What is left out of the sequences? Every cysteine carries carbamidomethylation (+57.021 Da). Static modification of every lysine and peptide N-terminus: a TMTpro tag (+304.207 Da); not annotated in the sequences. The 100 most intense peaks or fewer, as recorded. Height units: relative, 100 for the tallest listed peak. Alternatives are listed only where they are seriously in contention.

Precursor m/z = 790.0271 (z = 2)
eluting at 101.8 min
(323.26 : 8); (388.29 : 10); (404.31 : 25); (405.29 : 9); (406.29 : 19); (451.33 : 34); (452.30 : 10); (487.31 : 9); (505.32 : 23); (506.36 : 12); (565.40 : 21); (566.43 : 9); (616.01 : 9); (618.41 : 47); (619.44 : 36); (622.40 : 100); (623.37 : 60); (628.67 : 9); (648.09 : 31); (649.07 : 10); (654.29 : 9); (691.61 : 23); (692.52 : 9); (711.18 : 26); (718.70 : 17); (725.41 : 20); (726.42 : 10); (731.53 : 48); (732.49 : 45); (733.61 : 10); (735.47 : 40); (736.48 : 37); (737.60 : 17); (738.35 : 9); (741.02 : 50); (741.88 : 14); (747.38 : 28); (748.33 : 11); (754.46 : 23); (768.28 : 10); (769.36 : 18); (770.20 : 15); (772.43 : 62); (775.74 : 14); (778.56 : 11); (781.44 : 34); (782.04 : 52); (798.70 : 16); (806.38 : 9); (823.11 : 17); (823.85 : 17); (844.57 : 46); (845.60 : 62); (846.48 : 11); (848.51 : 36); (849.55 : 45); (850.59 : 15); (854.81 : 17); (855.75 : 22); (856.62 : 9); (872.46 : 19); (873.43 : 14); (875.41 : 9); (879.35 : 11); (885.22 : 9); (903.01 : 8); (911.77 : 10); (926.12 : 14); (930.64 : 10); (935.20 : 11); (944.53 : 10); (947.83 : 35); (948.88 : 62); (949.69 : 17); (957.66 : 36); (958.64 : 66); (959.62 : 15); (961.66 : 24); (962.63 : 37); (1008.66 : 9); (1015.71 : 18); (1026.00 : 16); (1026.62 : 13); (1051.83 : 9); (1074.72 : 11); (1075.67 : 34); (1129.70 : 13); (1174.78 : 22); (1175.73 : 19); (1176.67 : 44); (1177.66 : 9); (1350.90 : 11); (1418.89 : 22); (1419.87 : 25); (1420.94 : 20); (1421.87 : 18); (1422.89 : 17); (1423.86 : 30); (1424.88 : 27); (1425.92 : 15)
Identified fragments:
ion	m/z
y1+ +K	451.33
y2+ +N	565.40
y3+ +G	622.40
y4+ +I	735.47
y5+ +L	848.51
y6+ +I	961.66
y7+ +I	1074.72
b1+ +T	406.29
b2+ +V	505.32
b3+ +I	618.41
b4+ +I	731.53
b5+ +L	844.57
b6+ +I	957.66
b2-H2O+	487.31
y1+ isotope	452.30
y2+ isotope	566.43
Rank 1: TVIILIGNK, near certain, 99%
Modified residues: only the fixed ones
Calculated monoisotopic mass: 1578.0366 Da
Matched intensity: 22%
Cleavages seen: 8 of 8
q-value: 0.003
Protein match: Ras-related protein Rab-14 (Rab14, P61107)
Protein positions: 117-125
Protein's organism: Rattus norvegicus
Termini: one end was not made by the enzyme

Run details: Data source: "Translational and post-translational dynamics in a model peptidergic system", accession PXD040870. This one is from Rattus norvegicus. Sample details: strain: Sprague Dawley; material: supraoptic nucleus (neuronal cell bodies); group: treatments mixed within TMT plex: control and 48 h water deprivation; fraction: 13. Protease used: trypsin. Tandem mass spectra were obtained on Orbitrap Fusion Lumos by means of CID fragmentation. Fragment m/z values are accurate only to about 0.5.